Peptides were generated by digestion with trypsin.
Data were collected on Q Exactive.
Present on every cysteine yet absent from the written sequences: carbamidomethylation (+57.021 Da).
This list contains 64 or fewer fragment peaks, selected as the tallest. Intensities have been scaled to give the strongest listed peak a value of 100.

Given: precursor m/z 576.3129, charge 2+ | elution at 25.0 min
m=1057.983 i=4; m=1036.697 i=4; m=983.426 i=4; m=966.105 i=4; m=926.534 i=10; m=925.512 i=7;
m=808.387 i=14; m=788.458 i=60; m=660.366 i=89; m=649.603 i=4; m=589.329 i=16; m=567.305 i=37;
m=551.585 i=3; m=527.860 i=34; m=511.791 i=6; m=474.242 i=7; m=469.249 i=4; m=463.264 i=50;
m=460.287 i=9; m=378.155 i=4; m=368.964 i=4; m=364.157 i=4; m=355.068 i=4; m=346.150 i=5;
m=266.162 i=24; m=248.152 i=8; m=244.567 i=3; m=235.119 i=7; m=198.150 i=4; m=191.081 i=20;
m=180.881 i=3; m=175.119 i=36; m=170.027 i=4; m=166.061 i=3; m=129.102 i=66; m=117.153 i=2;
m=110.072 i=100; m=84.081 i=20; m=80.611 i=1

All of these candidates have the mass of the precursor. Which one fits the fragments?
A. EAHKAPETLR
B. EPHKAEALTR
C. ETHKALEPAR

EPHKAEALTR, choice B. The b and y ions that match come to 2 for A, 9 for B and 2 for C.

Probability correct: 0.99
Peak assignments: y1 175.119, y4 460.287, y5 589.329, y6 660.366, y7 788.458, y8 925.512, y8++ 463.264, y9++ 511.791, b3 364.157, b3-H2O 346.150, b4-H2O 474.242, precursor-H2O++ 567.305, internal PH 235.119, internal HK 266.162, imm(K-NH3) 84.081, imm(H) 110.072